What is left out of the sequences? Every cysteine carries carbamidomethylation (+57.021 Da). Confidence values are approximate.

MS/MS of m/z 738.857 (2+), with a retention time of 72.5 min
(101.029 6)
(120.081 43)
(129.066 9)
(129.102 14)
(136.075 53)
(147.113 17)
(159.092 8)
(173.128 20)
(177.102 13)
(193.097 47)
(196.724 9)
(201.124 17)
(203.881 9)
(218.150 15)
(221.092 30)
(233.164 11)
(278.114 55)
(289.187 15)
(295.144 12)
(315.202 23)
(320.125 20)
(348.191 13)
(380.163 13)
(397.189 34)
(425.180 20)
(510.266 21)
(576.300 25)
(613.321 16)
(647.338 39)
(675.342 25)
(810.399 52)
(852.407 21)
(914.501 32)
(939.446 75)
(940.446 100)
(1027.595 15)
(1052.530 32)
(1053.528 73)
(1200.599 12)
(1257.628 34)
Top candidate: GYGFIEYATADAAK (high)
Molecular formula: C68H97N15O22 | Theoretical neutral mass: 1475.6933 Da | Share of listed intensity explained: 53% | Backbone bonds with an ion: 10 of 13
Annotation: y1 147.113 | y2 218.150 | y3 289.187 | y6 576.300 | y7 647.338 | y8 810.399 | y9 939.446 | y10 1052.530 | b2 221.092 | b3 278.114 | b4 425.180 | y1-H2O 129.102 | y2-NH3 201.124 | y8-NH3^2 397.189 | a2 193.097 | imm(F) 120.081 | imm(Y) 136.075

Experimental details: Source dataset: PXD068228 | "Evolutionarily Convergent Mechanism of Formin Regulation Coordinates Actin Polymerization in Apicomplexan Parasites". Organism(s): Toxoplasma gondii ME49. Sample conditions: strain: ME49; extract: in-gel tryptic digest. The peptides come from proteins digested with trypsin. Run on Orbitrap Eclipse.